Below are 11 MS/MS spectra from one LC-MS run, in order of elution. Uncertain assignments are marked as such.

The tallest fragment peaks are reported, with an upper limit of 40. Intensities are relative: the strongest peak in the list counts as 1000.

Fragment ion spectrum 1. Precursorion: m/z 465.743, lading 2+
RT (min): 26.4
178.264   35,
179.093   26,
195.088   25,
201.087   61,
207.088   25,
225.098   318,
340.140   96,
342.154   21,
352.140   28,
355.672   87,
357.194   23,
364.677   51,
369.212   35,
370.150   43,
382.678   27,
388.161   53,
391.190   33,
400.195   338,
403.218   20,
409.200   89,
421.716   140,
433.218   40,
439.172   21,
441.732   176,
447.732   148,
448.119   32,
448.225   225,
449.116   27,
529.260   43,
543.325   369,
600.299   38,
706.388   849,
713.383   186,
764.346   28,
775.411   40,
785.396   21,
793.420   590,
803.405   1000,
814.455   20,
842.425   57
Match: HSYSPRAI (confidence 99%)
Marked peaks: 207.088 -> b2-H2O | 225.098 -> b2 | 355.672 -> b6-H2O²⁺ | 364.677 -> b6²⁺ | 370.150 -> b3-H2O | 388.161 -> b3 | 391.190 -> b7-H2O²⁺ | 400.195 -> b7²⁺ | 543.325 -> y5 | 706.388 -> y6 | 775.411 -> y7-H2O | 793.420 -> y7

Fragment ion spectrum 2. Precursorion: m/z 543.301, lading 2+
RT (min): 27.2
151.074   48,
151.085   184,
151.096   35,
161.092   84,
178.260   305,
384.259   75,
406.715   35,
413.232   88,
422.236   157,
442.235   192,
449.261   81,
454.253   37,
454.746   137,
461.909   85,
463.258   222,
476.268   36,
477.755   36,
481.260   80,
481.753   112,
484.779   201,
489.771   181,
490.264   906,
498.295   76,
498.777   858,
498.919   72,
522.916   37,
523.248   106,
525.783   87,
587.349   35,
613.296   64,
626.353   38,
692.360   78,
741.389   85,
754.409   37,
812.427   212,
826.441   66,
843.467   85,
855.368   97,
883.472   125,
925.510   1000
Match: LEQQNKALAA (confidence 99%)
Marked peaks: 161.092 -> y2 | 384.259 -> int(KALA) | 406.715 -> b7²⁺ | 422.236 -> y8²⁺ | 454.253 -> b8-H2O²⁺ | 454.746 -> b8-NH3²⁺ | 463.258 -> b8²⁺ | 477.755 -> y9-H2O²⁺ | 489.771 -> b9-H2O²⁺ | 490.264 -> b9-NH3²⁺ | 498.777 -> b9²⁺ | 587.349 -> y6 | 613.296 -> b5 | 741.389 -> b6 | 812.427 -> b7 | 826.441 -> y8-NH3 | 843.467 -> y8 | 925.510 -> b8

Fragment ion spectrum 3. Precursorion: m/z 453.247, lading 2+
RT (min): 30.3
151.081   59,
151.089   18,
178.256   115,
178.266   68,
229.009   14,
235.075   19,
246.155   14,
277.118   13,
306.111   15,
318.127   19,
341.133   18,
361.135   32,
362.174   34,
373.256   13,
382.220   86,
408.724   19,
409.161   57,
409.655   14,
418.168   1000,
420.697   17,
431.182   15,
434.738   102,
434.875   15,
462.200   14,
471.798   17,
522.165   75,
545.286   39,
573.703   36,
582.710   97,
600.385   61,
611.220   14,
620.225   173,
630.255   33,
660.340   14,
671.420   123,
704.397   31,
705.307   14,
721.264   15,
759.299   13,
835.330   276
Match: SM[Oxidation]AGVVVRA (confidence 90%)
Marked peaks: 235.075 -> b2 | 246.155 -> y2 | 306.111 -> b3 | 408.724 -> b8²⁺ | 462.200 -> b5 | 600.385 -> y6 | 660.340 -> b7 | 671.420 -> y7

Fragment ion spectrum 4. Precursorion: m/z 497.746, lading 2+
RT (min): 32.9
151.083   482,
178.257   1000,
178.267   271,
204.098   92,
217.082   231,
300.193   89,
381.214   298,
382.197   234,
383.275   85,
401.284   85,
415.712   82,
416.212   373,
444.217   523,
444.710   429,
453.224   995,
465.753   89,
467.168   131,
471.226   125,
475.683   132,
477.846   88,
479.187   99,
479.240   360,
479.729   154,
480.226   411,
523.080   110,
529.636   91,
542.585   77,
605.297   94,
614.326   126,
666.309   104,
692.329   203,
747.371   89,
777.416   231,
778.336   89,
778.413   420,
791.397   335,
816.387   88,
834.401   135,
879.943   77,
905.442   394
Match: SEM[Oxidation]KLSVNA (confidence 98%)
Marked peaks: 204.098 -> y2 | 217.082 -> b2 | 300.193 -> int(LSV) | 444.217 -> b8-H2O²⁺ | 444.710 -> b8-NH3²⁺ | 453.224 -> b8²⁺ | 605.297 -> b5 | 692.329 -> b6 | 778.413 -> y7 | 791.397 -> b7 | 905.442 -> b8

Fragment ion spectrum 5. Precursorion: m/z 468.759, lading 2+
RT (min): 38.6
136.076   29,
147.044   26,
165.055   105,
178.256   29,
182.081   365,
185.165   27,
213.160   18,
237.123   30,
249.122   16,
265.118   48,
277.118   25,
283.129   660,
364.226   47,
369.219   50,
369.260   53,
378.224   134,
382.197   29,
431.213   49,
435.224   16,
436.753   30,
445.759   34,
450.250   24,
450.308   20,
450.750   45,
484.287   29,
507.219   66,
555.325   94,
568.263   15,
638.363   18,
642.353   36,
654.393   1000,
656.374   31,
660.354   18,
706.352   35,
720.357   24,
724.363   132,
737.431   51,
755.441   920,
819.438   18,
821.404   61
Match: VIRDAVTY (confidence 99%)
Marked peaks: 136.076 -> immonium Y | 182.081 -> y1 | 185.165 -> a2 | 213.160 -> b2 | 265.118 -> y2-H2O | 283.129 -> y2 | 369.219 -> b7-H2O²⁺ | 369.260 -> b3 | 378.224 -> b7²⁺ | 382.197 -> y3 | 435.224 -> y4-H2O | 484.287 -> b4 | 555.325 -> b5 | 568.263 -> y5 | 654.393 -> b6 | 706.352 -> y6-H2O | 724.363 -> y6 | 737.431 -> b7-H2O | 755.441 -> b7 | 819.438 -> y7-H2O

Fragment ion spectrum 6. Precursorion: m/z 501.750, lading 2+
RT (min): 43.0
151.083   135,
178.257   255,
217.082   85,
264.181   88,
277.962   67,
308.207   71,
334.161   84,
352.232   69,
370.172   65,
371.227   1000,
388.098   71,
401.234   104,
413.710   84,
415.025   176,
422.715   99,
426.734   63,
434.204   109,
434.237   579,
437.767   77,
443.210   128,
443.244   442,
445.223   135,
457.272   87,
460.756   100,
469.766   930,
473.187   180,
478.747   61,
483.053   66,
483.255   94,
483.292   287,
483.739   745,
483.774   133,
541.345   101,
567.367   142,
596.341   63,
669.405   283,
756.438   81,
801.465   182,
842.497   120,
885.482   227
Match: GTTM[Oxidation]IIDHV (confidence 65%); GTTM[Oxidation]ILDHV (confidence 25%)
Marked peaks (first sequence): 370.172 -> y3 | 413.710 -> y7-H2O²⁺ | 422.715 -> y7²⁺ | 434.204 -> b8-H2O²⁺ | 443.210 -> b8²⁺ | 483.255 -> y4 | 596.341 -> y5

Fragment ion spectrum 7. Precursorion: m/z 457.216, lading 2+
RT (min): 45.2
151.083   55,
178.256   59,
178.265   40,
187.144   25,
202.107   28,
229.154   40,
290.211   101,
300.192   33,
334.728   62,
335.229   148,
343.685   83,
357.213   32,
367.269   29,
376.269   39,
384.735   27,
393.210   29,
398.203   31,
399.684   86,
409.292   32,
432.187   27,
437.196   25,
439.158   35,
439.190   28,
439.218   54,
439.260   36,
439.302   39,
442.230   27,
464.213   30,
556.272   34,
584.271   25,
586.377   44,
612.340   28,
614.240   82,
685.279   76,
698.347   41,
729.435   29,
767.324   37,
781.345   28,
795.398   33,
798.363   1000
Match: GEDPSQALP (confidence 99%)
Marked peaks: 229.154 -> y2 | 300.192 -> y3 | 612.340 -> y6 | 614.240 -> b6 | 685.279 -> b7 | 798.363 -> b8
Probably mixed in: AQLENPAAV [z=2] - 357.213 -> y4 | 442.230 -> b4 | 556.272 -> b5 | 795.398 -> b8

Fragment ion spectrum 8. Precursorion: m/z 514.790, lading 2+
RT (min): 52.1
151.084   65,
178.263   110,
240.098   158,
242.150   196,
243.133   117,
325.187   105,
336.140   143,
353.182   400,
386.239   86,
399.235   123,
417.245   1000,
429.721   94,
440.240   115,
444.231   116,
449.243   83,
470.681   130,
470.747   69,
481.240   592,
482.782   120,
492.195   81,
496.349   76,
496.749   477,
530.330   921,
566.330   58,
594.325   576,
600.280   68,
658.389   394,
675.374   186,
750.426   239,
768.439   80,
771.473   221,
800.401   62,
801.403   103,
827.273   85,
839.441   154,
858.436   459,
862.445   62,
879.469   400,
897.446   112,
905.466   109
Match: EQLQLREI (confidence 99%)
Marked peaks: 240.098 -> b2-H2O | 242.150 -> int(QL) | 243.133 -> y2-H2O | 353.182 -> b3-H2O | 386.239 -> y6²⁺ | 399.235 -> y3-H2O | 417.245 -> y3 | 440.240 -> b7-H2O²⁺ | 449.243 -> b7²⁺ | 481.240 -> b4-H2O | 530.330 -> y4 | 594.325 -> b5-H2O | 658.389 -> y5 | 750.426 -> b6-H2O | 768.439 -> b6 | 771.473 -> y6 | 879.469 -> b7-H2O

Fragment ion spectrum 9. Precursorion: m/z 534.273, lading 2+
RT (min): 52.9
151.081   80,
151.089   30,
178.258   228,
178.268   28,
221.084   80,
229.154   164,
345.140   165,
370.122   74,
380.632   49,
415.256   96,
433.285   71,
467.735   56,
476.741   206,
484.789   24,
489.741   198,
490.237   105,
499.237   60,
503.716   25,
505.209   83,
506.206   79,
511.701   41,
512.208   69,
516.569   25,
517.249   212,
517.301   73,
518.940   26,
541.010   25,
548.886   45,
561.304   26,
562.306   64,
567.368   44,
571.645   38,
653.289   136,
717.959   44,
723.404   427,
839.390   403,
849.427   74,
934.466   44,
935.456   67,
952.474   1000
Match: SEQPPNSVLP (confidence 90%)
Marked peaks: 229.154 -> y2 | 345.140 -> b3 | 415.256 -> y4 | 653.289 -> b6 | 723.404 -> y7 | 839.390 -> b8 | 934.466 -> b9-H2O | 935.456 -> b9-NH3 | 952.474 -> b9

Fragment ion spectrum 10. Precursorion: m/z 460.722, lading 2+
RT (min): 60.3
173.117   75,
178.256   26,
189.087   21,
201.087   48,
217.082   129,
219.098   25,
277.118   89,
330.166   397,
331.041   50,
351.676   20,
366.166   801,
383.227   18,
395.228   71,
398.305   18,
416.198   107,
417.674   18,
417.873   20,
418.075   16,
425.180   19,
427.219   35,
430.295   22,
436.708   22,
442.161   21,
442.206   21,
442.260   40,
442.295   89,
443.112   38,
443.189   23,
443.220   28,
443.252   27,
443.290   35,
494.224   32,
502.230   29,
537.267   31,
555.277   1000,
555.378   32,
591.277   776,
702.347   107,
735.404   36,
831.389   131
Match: SELPGAFEA (confidence 99%)
Marked peaks: 189.087 -> a2 | 201.087 -> y2-H2O | 217.082 -> b2 | 219.098 -> y2 | 277.118 -> int(FE) | 330.166 -> b3 | 366.166 -> y3 | 427.219 -> b4 | 494.224 -> y5 | 502.230 -> int(PGAFE) | 537.267 -> b6-H2O | 555.277 -> b6 | 591.277 -> y6 | 702.347 -> b7 | 831.389 -> b8

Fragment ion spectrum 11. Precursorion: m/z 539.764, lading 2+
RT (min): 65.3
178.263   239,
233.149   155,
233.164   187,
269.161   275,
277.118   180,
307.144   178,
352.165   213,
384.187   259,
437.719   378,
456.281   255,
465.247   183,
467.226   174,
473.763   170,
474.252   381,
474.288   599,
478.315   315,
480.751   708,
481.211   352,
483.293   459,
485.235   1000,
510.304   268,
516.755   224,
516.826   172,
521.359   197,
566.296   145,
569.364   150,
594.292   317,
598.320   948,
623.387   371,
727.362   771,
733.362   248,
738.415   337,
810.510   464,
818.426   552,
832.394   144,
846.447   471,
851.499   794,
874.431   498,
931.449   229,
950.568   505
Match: FGFEITHEV (confidence 99%)
Marked peaks: 352.165 -> b3 | 384.187 -> y3 | 437.719 -> y7²⁺ | 467.226 -> y4-H2O | 481.211 -> b4 | 485.235 -> y4 | 566.296 -> a5 | 594.292 -> b5 | 598.320 -> y5 | 727.362 -> y6 | 832.394 -> b7 | 874.431 -> y7 | 931.449 -> y8
Probably mixed in: KVLDILQHI [z=2] - 269.161 -> y2 | 456.281 -> b4 | 510.304 -> y4 | 569.364 -> b5 | 623.387 -> y5 | 738.415 -> y6 | 810.510 -> b7 | 851.499 -> y7 | 950.568 -> y8

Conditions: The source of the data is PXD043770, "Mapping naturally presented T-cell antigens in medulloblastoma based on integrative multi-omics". The sample derives from Homo sapiens. Digestion enzyme: none used. The mass spectrometer used was Orbitrap Fusion Lumos, with CID as the fragmentation method.